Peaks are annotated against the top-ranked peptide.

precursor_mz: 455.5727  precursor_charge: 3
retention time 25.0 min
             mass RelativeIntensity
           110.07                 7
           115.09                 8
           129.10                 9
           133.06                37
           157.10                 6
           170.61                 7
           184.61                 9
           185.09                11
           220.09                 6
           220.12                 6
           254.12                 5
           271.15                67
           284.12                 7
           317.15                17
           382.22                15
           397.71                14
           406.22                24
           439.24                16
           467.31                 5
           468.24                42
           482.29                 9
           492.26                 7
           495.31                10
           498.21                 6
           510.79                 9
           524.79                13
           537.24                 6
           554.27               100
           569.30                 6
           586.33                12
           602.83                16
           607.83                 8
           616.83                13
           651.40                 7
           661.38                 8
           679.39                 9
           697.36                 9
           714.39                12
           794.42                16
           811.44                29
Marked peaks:
133.06	y(1) +N
220.09	y(2) +S
317.15	y(3) +P
586.33	y(5) +RI
714.39	y(6) +Q
811.44	y(7) +P
406.22	y(7)^2+
271.15	b(2) +RN
184.61	b(3)^2+ +P
439.24	b(4) +A
220.12	b(4)^2+
554.27	b(5) +D
468.24	b(8)^2+ +PQR
524.79	b(9)^2+ +I
616.83	b(11)^2+ +PS
569.30	y(5)-NH3
697.36	y(6)-NH3
794.42	y(7)-NH3
397.71	y(7)-NH3^2+
254.12	b(2)-NH3
537.24	b(5)-NH3
607.83	b(11)-H2O^2+
157.10	internal-PS-CO
185.09	internal-PS
284.12	internal-PAD
382.22	internal-PQR
495.31	internal-PQRI
679.39	internal-PQRIPS
Likeliest peptide: RNPADPQRIPSN
How sure: 0.99
Other candidates: n/a
PTMs: none
Elemental formula: C56H93N21O19
Mass error: +0.4 ppm
Share of listed intensity explained: 84%
Backbone bonds with an ion: 10 of 11
Source protein: EGF-containing fibulin-like extracellular matrix protein 1 (EFEMP1, Q12805)
Position in protein: 141-152
Protein's organism: Homo sapiens
Order not fixed by the main ion series: R1-N2

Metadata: Organism(s): Homo sapiens. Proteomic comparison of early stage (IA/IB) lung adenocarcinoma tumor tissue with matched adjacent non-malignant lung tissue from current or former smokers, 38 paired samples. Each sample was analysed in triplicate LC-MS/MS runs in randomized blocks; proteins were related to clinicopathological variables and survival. Sample details: material: lung tissue; clinical group: adjacent non-malignant lung tissue; method: nanoLC-MS/MS, Q Exactive Plus, data-dependent, label-free. Precursors were fragmented using HCD.